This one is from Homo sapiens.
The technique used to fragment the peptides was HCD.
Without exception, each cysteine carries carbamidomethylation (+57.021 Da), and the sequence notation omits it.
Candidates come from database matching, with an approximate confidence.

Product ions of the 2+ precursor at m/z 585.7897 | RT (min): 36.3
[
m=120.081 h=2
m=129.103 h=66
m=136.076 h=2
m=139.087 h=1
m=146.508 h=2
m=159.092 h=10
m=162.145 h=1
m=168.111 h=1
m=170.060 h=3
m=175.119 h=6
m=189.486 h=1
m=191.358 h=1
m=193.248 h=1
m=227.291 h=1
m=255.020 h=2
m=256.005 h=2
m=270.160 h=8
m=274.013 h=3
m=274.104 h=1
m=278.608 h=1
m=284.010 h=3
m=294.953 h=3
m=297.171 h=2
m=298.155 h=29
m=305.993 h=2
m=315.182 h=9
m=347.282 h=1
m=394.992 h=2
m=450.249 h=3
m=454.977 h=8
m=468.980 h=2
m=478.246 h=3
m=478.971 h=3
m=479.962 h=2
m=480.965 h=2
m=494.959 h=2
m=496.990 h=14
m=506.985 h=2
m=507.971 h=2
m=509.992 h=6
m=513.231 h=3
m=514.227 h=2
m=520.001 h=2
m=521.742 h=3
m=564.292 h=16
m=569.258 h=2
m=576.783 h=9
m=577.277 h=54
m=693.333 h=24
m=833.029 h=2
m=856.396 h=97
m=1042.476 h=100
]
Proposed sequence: KWYENFQR [99%]
Mods: none
Chemical formula: C55H75N15O14
Precursor error: +2.6 ppm
Share of listed intensity explained: 70%
Organism: Homo sapiens
Precursor neutral mass: 1169.565 Da
Stretches of unproven order: F6-Q7
Interpreted peaks: 120.081 -> imm(F) | 136.076 -> imm(Y) | 159.092 -> imm(W) | 175.119 -> y1+ | 297.171 -> b2-H2O+ | 298.155 -> b2-NH3+ | 315.182 -> b2+ | 450.249 -> y3+ | 478.246 -> b3+ | 513.231 -> y7-NH3++ | 521.742 -> y7++ | 564.292 -> y4+ | 576.783 -> precursor-H2O++ | 577.277 -> precursor-NH3++ | 693.333 -> y5+ | 856.396 -> y6+ | 1042.476 -> y7+